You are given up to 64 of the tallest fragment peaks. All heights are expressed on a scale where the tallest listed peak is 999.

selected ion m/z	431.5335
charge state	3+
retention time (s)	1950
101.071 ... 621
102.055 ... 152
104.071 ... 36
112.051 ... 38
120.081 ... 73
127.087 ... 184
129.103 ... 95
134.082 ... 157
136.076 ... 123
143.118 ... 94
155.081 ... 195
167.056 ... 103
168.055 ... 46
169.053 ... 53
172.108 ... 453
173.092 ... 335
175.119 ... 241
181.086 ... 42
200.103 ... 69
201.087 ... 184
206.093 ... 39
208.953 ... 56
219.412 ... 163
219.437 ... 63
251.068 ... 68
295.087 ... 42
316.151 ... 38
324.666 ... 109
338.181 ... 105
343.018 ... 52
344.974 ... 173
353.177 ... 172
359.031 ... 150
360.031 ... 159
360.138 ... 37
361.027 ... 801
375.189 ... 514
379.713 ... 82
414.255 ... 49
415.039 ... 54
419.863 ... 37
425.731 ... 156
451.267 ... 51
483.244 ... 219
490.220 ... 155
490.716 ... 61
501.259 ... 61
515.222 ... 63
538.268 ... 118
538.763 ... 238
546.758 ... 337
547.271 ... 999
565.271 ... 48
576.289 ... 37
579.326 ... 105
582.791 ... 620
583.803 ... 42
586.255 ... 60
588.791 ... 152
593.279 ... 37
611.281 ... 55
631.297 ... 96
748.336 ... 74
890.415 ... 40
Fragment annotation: y1 at 175.12; y5^2 at 324.67; y6^2 at 375.19; y8^2 at 490.22; y9^2 at 546.76; y10^2 at 611.28; b2 at 201.09; y5-NH3 at 631.30; y5-NH3^2 at 316.15; a2 at 173.09; E immonium at 102.06
Peptide candidates: {"AELDDTPM(+31.99)RGR": "probable, 85%"}
Mods: dioxidation on M8
Calculated monoisotopic mass: 1291.5827 Da
Intensity explained: 22%
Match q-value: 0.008
Source protein: Splicing factor, proline- and glutamine-rich (SFPQ, P23246)
Protein's organism: Homo sapiens

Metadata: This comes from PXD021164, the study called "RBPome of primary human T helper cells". Source species: Homo sapiens. The study maps RNA-binding proteins (the RBPome) of primary T helper cells by UV crosslinking followed by oligo-dT RNA interactome capture and orthogonal organic phase separation. This human RNA interactome capture subset compares UV-crosslinked with non-crosslinked CD4+ T cell blasts cultured under TH0 conditions from separate donors, plus one induced regulatory T cell sample. Conditions of this sample: material: induced regulatory CD4+ T cells; treatment: UV crosslinking; extract: oligo-dT RNA interactome capture eluate, RNase treated. The sample was digested using trypsin. Note that the data were acquired on Q Exactive HF with HCD fragmentation.